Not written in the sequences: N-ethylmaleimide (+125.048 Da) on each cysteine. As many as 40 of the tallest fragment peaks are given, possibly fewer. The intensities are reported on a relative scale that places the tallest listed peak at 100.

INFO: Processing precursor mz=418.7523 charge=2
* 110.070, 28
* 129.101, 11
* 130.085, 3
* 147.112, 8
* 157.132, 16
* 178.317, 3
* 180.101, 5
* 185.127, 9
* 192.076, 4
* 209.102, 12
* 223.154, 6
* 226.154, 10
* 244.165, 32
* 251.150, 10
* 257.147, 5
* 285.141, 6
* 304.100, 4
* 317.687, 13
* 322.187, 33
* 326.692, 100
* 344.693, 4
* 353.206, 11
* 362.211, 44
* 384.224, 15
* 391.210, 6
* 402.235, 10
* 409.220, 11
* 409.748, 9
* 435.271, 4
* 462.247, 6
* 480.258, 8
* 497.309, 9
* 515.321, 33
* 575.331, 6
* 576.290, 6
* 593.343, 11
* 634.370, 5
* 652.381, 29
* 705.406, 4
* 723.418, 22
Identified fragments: 147.112 is y1 | 244.165 is y2 | 402.235 is y4 | 515.321 is y5 | 652.381 is y6 | 326.692 is y6^2+ | 723.418 is y7 | 362.211 is y7^2+ | 185.127 is b2 | 322.187 is b3 | 435.271 is b4 | 593.343 is b6 | 129.101 is y1-H2O | 130.085 is y1-NH3 | 226.154 is y2-H2O | 384.224 is y4-H2O | 497.309 is y5-H2O | 634.370 is y6-H2O | 317.687 is y6-H2O^2+ | 705.406 is y7-H2O | 353.206 is y7-H2O^2+ | 575.331 is b6-H2O | 157.132 is a2 | 409.748 is precursor-H2O^2+ | 209.102 is int(AH) | 223.154 is int(HL-CO) | 251.150 is int(HL) | 409.220 is int(HLGT) | 110.070 is imm. H
Interpretation: IAHLGTPK - 0.99
Formula: C38H65N11O10
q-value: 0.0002
From protein: Voltage gated chloride channel domain-containing protein (FGENESH: predicted gene_8.508, A0A0K3CJH0)
Position in protein: 75-82
Residues whose order the peaks leave open: G5-T6

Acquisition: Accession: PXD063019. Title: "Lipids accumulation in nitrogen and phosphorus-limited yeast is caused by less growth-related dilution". The study covers Yarrowia lipolytica and Rhodotorula toruloides. The protease here was trypsin. Fragment ions were generated by HCD.